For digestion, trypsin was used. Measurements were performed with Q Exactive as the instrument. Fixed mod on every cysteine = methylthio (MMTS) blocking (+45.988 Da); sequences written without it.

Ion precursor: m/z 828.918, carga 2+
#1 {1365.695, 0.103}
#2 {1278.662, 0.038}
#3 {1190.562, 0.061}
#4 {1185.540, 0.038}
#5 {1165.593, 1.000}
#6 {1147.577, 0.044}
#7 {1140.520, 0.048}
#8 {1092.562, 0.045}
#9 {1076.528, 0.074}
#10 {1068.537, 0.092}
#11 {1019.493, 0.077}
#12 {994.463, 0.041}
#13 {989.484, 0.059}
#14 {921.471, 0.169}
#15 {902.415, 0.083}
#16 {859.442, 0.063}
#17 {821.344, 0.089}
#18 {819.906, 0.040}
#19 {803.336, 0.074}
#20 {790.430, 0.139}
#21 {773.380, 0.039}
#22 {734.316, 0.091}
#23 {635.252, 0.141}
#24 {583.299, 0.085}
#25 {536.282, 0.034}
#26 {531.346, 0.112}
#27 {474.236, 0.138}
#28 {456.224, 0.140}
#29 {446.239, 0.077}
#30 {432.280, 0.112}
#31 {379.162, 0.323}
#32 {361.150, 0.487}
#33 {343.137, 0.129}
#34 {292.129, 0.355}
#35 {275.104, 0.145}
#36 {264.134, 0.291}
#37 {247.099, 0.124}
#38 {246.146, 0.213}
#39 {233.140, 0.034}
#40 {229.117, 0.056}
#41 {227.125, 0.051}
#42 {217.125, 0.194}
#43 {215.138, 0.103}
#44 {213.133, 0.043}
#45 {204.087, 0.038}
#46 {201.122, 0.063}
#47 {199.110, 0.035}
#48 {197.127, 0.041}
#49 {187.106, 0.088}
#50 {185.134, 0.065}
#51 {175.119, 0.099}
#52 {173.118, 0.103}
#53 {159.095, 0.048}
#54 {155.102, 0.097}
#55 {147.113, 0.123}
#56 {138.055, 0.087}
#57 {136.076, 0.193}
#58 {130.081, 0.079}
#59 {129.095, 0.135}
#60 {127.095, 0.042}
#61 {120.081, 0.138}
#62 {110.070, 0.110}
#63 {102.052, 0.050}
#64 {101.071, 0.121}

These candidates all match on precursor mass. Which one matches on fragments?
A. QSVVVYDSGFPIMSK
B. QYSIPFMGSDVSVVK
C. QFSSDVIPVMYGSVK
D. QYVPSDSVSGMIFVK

B. How many b and y ions does each candidate match? 1 for A, 12 for B, 1 for C and 3 for D.

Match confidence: 98%
What each peak is: 101.071 a1; 120.081 imm(F); 136.076 imm(Y); 147.113 y1; 187.106 int(VS); 201.122 int(SI); 264.134 a2; 275.104 b2-NH3; 292.129 b2; 361.150 b3-H2O; 379.162 b3; 432.280 y4; 474.236 b4-H2O; 531.346 y5; 583.299 y11²⁺; 635.252 int(PFMGSD); 790.430 y8; 819.906 prec-H2O²⁺; 921.471 y9; 1068.537 y10; 1147.577 y11-H2O; 1165.593 y11; 1278.662 y12; 1365.695 y13